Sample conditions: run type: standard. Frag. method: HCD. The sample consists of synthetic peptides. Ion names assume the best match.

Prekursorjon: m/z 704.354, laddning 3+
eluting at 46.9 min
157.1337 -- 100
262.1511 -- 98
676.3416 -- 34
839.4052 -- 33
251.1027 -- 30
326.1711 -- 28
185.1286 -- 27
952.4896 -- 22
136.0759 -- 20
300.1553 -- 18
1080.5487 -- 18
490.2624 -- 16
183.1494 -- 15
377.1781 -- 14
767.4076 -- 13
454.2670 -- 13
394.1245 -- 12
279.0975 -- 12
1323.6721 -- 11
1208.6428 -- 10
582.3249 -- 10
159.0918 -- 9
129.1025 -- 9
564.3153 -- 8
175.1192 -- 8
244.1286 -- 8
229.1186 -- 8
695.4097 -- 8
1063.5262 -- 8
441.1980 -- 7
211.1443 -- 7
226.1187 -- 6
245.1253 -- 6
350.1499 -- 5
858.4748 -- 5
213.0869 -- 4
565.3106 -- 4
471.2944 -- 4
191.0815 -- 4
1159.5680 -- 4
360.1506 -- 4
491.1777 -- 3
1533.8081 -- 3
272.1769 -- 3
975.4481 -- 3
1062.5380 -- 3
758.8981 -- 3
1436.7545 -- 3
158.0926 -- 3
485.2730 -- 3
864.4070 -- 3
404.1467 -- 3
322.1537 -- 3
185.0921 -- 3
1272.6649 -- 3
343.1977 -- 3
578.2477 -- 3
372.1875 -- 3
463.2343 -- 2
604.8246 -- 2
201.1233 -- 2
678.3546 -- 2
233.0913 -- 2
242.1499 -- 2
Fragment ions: 157.1337 a2; 262.1511 y2; 676.3416 y5; 839.4052 y6; 251.1027 int(DY-CO); 326.1711 int(DPL); 185.1286 b2; 952.4896 y7; 136.0759 Imm-Y; 300.1553 b3; 1080.5487 y8; 490.2624 y4; 183.1494 int(PL-CO); 377.1781 y3; 767.4076 y12^2; 454.2670 int(PLDK); 394.1245 int(DYD); 279.0975 int(DY); 1323.6721 y10; 1208.6428 y9; 582.3249 int(PLDKQ); 159.0918 Imm-W; 175.1192 y1; 244.1286 int(DK); 229.1186 int(ID); 695.4097 int(PLDKQL); 1063.5262 y8-NH3; 441.1980 int(DPLD); 211.1443 int(PL); 245.1253 y2-NH3; 350.1499 int(YW); 213.0869 int(DP); 1159.5680 b10; 360.1506 y3-NH3; 491.1777 int(DYDP); 1533.8081 y12; 1062.5380 y8-H2O; 758.8981 y12-NH3^2; 1436.7545 y11; 158.0926 y1-NH3; 485.2730 int(LDKQ); 322.1537 int(YW-CO); 185.0921 int(DP-CO); 578.2477 b5; 372.1875 int(DKQ); 463.2343 int(LYW); 604.8246 y9^2; 201.1233 int(ID-CO); 242.1499 int(QL)
Potential peptides:
1) AIDYDPLDKQLYWIDSR, 0.99
PTMs: none
Theoretical neutral mass: 2110.0371 Da
Intensity explained: 92%